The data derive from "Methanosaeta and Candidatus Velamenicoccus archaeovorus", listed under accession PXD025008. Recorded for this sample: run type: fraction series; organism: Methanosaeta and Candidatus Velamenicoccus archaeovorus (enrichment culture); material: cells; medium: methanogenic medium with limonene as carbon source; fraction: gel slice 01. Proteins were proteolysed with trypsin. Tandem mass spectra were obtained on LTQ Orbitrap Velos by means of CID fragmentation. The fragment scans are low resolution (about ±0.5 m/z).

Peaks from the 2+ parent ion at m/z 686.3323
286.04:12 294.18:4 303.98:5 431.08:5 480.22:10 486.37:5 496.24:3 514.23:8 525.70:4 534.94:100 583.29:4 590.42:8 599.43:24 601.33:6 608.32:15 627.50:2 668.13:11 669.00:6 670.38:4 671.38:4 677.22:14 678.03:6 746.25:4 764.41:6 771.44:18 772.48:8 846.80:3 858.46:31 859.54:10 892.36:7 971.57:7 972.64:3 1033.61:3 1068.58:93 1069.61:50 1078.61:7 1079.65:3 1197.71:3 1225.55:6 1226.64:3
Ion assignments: b(3)-H2O at 286.04; y(2) at 294.18; y(3) at 480.22; b(5)-H2O at 496.24; b(5) at 514.23; y(8)^2 at 534.94; b(6)-H2O at 583.29; y(4)-H2O or y(9)-H2O^2 at 590.42; y(9)^2 at 599.43; b(6) at 601.33; y(4) at 608.32; precursor-H2O^2 at 677.22; b(7) at 764.41; y(5) at 771.44; y(5) iso1 at 772.48; y(6) at 858.46; y(6) iso1 at 859.54; b(8) at 892.36; y(7) at 971.57; y(7) iso1 at 972.64; y(8) at 1068.58; y(8) iso1 at 1069.61; b(9) at 1078.61; b(9) iso1 at 1079.65; y(9) at 1197.71; b(10) at 1225.55; b(10) iso1 at 1226.64
Candidate peptides: {"SSEPLSYQWFK": 0.99}
Chemical formula: C65H90N14O19
Calculated mass: 1370.6507 Da
Precursor error: -0.5 ppm
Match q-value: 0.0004